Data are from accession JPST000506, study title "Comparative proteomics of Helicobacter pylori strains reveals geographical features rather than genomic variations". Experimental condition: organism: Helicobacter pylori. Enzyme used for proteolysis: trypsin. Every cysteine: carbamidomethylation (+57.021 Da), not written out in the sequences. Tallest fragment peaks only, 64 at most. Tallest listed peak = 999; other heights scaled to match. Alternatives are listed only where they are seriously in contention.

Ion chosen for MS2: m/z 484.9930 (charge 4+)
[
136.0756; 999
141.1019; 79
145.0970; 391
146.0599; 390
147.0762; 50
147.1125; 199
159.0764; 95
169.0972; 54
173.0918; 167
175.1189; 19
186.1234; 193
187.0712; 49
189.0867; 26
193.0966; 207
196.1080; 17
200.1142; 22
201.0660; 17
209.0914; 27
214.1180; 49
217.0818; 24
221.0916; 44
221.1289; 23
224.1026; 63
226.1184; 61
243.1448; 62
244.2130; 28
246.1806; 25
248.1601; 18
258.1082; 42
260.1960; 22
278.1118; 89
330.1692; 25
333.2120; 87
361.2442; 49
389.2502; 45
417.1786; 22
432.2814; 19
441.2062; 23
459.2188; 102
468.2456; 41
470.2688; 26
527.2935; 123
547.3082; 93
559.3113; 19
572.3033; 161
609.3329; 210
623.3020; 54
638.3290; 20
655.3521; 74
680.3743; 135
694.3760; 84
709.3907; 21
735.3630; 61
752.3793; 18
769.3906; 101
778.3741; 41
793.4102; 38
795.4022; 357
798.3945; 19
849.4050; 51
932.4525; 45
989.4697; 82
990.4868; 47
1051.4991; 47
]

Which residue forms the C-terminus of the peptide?
The residue is lysine (K).

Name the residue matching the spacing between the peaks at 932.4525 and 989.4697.
The peaks are 57.0172 apart, matching glycine (G) with residue mass 57.0215.

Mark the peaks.
m/z 136.08: imm Y
m/z 147.11: y1
m/z 186.12: internal NV-CO
m/z 189.09: internal SE-CO
m/z 193.10: internal GY-CO
m/z 214.12: internal NV
m/z 217.08: internal SE
m/z 221.09: internal GY
m/z 226.12: b2-NH3
m/z 243.14: b2
m/z 246.18: y2
m/z 278.11: internal YN
m/z 333.21: y3
m/z 441.21: b4-H2O
m/z 459.22: b4
m/z 470.27: y4
m/z 527.29: y5
m/z 572.30: b5
m/z 638.33: y6-NH3
m/z 655.35: y6
m/z 735.36: b6
m/z 752.38: y7-NH3
m/z 769.39: y7
m/z 849.41: b7
m/z 932.45: y8
m/z 989.47: y9

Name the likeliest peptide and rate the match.
NKSEIYNVGYNQGHSVK, probability 99%